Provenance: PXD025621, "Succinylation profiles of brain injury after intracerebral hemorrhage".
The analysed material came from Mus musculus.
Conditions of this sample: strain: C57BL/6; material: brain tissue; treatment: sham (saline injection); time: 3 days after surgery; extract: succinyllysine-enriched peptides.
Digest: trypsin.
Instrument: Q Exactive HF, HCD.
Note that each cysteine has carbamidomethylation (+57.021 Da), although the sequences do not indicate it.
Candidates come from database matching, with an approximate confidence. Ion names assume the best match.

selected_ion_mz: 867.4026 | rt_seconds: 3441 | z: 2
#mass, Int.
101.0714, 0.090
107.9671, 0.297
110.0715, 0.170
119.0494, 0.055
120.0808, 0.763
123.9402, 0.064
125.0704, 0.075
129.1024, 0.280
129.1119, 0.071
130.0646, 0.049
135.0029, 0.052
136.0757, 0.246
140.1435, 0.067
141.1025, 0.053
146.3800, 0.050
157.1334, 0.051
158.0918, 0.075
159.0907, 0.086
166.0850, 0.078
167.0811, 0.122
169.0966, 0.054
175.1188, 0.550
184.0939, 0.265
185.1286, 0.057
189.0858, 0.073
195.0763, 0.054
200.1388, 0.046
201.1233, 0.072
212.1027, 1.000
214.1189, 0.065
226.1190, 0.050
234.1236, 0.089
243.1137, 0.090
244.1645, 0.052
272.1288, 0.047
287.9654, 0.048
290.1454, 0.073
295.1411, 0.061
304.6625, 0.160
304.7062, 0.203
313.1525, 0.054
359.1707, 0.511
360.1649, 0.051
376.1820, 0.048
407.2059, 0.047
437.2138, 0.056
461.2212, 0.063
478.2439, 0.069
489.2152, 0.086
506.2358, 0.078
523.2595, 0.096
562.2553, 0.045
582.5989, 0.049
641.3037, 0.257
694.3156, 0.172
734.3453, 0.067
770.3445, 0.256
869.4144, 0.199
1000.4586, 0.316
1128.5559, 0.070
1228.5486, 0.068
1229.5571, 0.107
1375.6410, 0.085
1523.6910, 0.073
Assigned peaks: [(175.1188, "y_1+ +R"), (290.1454, "y_2+ +D"), (437.2138, "y_3+ +F"), (641.3037, "y_5+ +GF"), (770.3445, "y_6+ +E"), (869.4144, "y_7+ +V"), (1000.4586, "y_8+ +M"), (1375.6410, "y_10+ +FK[Succinyl]"), (212.1027, "b_2+ +PN"), (359.1707, "b_3+ +F"), (506.2358, "b_4+ +F"), (734.3453, "b_5+ +K[Succinyl]"), (158.0918, "y_1-NH3+"), (195.0763, "b_2-NH3+"), (489.2152, "b_4-NH3+"), (478.2439, "a_4+"), (295.1411, "int(FF)"), (120.0808, "imm. F"), (129.1119, "imm. R")]
Ranking: {"PNFFK[Succinyl]MVEGFFDR": 0.90}
Mods: succinylation on K5
Molecular formula: C82H112N18O22S
Calculated mass: 1732.7919 Da
Mass error: -0.7 ppm
Source protein: Glutamate dehydrogenase 1, mitochondrial (Glud1, P26443)
Location: 64-76
Precursor neutral mass: 1732.791 Da
Specificity: one end was not made by the enzyme